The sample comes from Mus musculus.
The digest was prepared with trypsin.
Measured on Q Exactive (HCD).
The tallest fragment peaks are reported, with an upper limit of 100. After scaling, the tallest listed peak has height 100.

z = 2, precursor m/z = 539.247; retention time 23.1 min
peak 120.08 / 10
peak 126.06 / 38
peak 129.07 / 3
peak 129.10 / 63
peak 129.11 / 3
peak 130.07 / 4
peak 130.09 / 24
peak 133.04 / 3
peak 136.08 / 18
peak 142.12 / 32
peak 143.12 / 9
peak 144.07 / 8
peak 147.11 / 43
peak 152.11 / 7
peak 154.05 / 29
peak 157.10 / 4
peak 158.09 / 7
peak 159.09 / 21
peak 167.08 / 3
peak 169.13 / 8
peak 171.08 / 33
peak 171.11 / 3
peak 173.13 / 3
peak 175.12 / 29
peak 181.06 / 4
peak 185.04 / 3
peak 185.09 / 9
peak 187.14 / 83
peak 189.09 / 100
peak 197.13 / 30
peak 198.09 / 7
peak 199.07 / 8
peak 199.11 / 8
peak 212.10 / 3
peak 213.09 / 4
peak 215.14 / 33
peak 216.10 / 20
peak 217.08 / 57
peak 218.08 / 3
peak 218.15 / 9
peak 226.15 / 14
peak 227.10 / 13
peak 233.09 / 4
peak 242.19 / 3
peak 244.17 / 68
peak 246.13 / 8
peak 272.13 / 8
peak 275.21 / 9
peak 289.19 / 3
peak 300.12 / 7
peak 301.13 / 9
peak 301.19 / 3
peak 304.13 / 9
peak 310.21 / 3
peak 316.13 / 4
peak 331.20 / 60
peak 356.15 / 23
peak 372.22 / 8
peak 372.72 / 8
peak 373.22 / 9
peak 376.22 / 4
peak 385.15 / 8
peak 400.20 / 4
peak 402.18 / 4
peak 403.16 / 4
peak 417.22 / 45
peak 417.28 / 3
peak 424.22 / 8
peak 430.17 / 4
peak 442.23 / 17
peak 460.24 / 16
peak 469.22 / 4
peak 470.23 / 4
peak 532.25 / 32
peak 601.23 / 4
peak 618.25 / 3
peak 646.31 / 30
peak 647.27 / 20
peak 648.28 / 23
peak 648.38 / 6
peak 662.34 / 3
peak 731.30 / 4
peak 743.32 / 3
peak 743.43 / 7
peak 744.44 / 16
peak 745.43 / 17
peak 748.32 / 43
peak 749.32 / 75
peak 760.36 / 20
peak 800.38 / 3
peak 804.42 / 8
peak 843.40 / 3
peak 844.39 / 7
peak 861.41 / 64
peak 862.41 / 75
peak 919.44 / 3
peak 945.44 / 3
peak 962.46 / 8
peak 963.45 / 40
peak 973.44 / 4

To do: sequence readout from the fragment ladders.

For the precursor at m/z 539.247 in charge state 2+, the neutral mass is 1076.479 Da.

The y ions, taken from the C-terminus, build up from water plus a proton (19.018):
y1 147.11: +128.09 = K
y2 244.17: +97.06 = P
y3 331.20: +87.03 = S
y4 460.24: +129.04 = E
y5 646.31: +186.07 = W
y6 760.36: +114.05 = N
y7 861.41: +101.05 = T
End of the y ladder to MH+: 216.08 = possibly D + T, or E + S (order not shown)

b-ion ladder, read starting at the N-terminus, from a single proton (1.007):
b2 217.08: +216.07 = possibly D + T, or E + S (order not shown)
b ion 618.25: +401.17 = an unassigned stretch

The steps fix <gap 216.07>TNWESPK, where a mass stands for residues that they leave open.

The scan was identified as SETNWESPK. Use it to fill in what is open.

SE weighs 216.075, for the gap of 216.07.
Peptide mass: 1076.477 Da (calculated).

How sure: confident, 99%
Fragment matches: y(1)-18 (129.10) | y(1)-17 (130.09) | y(1) (147.11) | imm W (159.09) | a(2) (189.09) | b(2)-18 (199.07) | b(2) (217.08) | y(2)-18 (226.15) | y(2) (244.17) | b(3)-18 (300.12) | y(3) (331.20) | int(WES-18) (385.15) | int(TNW) (402.18) | int(WES) (403.16) | int(NWE) (430.17) | y(4)-18 (442.23) | y(4) (460.24) | b(5)-17 (601.23) | b(5) (618.25) | y(5) (646.31) | y(6) (760.36) | y(7)-18 (843.40) | y(7)-17 (844.39) | y(7) (861.41)